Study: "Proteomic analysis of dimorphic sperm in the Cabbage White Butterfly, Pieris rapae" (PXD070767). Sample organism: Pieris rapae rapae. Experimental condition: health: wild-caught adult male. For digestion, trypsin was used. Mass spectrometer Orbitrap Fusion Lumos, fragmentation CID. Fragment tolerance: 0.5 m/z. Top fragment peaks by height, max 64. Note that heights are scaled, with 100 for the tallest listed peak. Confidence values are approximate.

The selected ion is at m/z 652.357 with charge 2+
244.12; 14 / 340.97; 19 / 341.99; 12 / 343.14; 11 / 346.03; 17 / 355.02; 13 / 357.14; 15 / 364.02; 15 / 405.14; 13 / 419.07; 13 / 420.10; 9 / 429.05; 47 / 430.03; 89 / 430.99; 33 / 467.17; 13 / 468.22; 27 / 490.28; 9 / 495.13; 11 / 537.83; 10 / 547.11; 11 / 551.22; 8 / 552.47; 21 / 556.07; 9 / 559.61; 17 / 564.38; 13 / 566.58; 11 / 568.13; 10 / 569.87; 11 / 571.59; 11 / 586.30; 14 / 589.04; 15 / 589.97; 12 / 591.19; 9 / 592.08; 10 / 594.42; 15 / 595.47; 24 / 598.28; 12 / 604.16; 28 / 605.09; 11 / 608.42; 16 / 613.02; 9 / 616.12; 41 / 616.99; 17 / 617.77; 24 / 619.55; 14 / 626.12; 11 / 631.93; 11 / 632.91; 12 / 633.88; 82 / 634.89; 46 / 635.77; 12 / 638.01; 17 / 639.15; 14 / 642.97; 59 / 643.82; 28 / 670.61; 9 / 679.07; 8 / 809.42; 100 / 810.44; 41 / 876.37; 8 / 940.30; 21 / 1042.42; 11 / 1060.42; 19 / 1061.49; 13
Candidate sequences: {"LSYMPNQLLPK": "99%"}
Bonds covered: 6 of 10
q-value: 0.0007
Observed mass: 1302.699 Da
Peak identities:
y2	244.12
b3-18	346.03
y3	357.14
b3	364.02
y7^2	405.14
a4	467.17
b4	495.13
b5	592.08
y5	598.28
precursor-18^2	642.97
y7	809.42
y7 M+1	810.44
y8	940.30
b9-18	1042.42
b9	1060.42
b9 M+1	1061.49